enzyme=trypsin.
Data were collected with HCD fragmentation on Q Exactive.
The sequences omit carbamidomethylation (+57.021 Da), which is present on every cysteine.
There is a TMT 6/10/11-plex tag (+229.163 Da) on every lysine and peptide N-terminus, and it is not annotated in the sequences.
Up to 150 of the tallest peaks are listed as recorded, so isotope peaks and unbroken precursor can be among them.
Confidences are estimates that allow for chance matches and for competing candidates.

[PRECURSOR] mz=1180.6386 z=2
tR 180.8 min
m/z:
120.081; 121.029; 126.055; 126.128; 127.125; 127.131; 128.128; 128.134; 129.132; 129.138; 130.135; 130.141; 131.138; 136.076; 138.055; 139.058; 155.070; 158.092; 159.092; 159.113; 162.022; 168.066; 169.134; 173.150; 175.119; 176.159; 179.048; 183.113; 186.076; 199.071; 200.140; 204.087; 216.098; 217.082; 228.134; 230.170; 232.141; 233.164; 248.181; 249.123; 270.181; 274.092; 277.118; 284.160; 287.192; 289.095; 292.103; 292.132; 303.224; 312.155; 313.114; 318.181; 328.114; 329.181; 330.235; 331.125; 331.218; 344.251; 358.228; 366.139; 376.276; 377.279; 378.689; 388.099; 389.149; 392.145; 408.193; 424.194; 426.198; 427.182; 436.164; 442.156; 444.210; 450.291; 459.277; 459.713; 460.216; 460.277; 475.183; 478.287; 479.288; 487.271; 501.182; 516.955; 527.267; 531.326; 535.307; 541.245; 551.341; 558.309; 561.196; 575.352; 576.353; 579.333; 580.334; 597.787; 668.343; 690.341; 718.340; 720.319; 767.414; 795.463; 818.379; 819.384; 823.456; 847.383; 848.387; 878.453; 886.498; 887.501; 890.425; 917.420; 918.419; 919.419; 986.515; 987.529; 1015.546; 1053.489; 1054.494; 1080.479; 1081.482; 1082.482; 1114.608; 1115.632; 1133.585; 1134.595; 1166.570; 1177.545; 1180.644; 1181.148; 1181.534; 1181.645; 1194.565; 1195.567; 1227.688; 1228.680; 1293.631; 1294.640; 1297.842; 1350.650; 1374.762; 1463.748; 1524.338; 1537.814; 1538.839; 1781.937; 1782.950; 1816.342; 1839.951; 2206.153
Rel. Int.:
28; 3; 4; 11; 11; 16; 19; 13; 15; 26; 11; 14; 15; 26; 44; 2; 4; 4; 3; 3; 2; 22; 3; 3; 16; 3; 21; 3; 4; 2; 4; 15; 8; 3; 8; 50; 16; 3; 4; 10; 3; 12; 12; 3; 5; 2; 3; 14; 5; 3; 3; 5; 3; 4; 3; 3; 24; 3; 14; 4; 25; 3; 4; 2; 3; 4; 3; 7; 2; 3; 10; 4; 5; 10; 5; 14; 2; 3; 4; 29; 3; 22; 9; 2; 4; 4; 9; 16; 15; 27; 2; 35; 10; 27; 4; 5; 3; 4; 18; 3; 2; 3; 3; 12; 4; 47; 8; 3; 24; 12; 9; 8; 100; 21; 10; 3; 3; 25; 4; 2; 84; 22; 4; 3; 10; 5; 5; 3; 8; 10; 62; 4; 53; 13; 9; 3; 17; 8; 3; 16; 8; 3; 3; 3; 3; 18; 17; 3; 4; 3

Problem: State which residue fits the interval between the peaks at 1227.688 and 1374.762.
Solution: Gap 147.074: phenylalanine (F), residue mass 147.068.

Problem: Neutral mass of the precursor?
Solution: 2359.263 Da, which is the difference m/z − 1.00728 multiplied by 2.

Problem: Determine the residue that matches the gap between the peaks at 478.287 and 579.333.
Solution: With a residue mass of 101.048, threonine (T) matches the gap of 101.046.

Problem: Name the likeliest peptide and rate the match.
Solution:
* TFTPFYFLVEPVDTLSVR [0.99]

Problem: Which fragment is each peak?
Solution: 175.119 y1 +R | 575.352 y5 | 886.498 y8 +PVD | 1015.546 y9 +E | 1114.608 y10 +V | 1227.688 y11 +L | 1374.762 y12 +F | 1537.814 y13 +Y | 1781.937 y15 +PF | 331.218 b1 +T | 478.287 b2 +F | 579.333 b3 +T | 823.456 b5 +PF | 986.515 b6 +Y | 1133.585 b7 +F | 158.092 y1-17 | 303.224 a1 | 450.291 a2 | 551.341 a3 | 795.463 a5 | 1180.644 precursor^2 | 312.155 int(PVD) | 408.193 int(PFY) | 668.343 int(PFYFL) | 767.414 int(PFYFLV) | 120.081 F immonium | 136.076 Y immonium | 230.170 tag ion | 126.128 reporter ion | 127.125 reporter ion | 127.131 reporter ion | 128.128 reporter ion | 128.134 reporter ion | 129.132 reporter ion | 129.138 reporter ion | 130.135 reporter ion | 130.141 reporter ion | 131.138 reporter ion | 479.288 b2 iso1 | 576.353 y5 iso1 | 580.334 b3 iso1 | 887.501 y8 iso1 | 1134.595 b7 iso1 | 1181.148 precursor^2 iso1 | 1181.645 precursor^2 iso2 | 1782.950 y15 iso1

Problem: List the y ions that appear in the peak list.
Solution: y1, y5, y8, y9, y10, y11, y12, y13 and y15.

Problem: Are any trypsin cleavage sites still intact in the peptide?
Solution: None present.

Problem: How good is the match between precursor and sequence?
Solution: Expected m/z 1180.6406; deviation -1.7 ppm.

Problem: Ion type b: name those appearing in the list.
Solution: b1, b2, b3, b5, b6 and b7.